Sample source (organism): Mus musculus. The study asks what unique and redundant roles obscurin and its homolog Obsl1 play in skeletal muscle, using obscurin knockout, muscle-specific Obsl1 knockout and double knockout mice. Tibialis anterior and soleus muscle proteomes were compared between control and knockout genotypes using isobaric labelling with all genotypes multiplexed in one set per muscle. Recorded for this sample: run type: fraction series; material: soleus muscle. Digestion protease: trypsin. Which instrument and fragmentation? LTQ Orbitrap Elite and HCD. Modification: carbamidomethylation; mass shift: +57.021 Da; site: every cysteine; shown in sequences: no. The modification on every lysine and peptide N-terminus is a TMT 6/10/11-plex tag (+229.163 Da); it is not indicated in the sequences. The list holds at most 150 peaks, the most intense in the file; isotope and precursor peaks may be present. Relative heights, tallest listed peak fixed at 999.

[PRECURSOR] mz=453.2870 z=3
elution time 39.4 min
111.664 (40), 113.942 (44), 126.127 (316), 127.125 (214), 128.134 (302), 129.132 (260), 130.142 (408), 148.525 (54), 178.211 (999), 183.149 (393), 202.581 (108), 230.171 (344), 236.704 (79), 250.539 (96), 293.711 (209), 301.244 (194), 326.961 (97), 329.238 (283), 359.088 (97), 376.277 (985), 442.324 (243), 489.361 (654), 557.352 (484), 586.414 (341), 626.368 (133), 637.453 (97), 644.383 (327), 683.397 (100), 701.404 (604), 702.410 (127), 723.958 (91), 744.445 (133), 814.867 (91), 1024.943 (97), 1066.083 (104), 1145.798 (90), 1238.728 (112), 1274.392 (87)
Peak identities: 376.277 y1 +K, 489.361 y2 +I, 586.414 y3 +P, 293.711 y3²⁺, 329.238 b1 +V, 442.324 b2 +L, 557.352 b3 +D, 644.383 b4 +S, 701.404 b5 +G, 626.368 b4-H2O, 683.397 b5-H2O, 301.244 a1, 230.171 whole tag, 126.127 reporter ion, 127.125 reporter ion, 128.134 reporter ion, 129.132 reporter ion, 130.142 reporter ion, 702.410 b5 M+1
Best match: VLDSGAPIK (near certain, 99%)
Calculated mass: 1356.8382 Da | Explained intensity: 69% | Cleavages seen: 8 of 8 | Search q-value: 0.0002 | Precursor neutral mass: 1356.839 Da | Order not shown by the fragments: none